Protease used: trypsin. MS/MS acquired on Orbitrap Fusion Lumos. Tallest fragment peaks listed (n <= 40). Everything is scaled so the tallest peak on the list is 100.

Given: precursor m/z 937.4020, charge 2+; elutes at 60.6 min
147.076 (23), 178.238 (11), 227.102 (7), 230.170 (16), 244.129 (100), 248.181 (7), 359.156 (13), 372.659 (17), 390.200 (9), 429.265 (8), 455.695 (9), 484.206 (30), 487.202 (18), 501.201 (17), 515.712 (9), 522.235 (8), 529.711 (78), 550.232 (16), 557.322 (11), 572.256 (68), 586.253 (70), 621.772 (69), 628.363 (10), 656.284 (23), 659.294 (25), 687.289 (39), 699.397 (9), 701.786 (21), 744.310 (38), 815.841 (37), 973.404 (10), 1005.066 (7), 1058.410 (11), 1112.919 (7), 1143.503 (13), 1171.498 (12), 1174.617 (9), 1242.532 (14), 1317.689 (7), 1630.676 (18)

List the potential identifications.
(tmt)-C(cam)C(cam)HGPC(cam)GLAC(cam)LDPQ (prob. 99%)

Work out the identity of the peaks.
y1 147.076 | y2 244.129 | y3 359.156 | b1 390.200 | b2 550.232 | b3 687.289 | b4 744.310 | b7 1058.410 | b7^2 529.711 | b8 1171.498 | b8^2 586.253 | b9 1242.532 | b9^2 621.772 | b10^2 701.786 | b12 1630.676 | b12^2 815.841 | y2-NH3 227.102 | a2 522.235 | a3 659.294 | a8 1143.503 | intact tag 230.170

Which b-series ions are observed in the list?
b1, b2, b3, b4, b7, b8, b9, b10 and b12.

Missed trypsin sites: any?
Zero missed sites.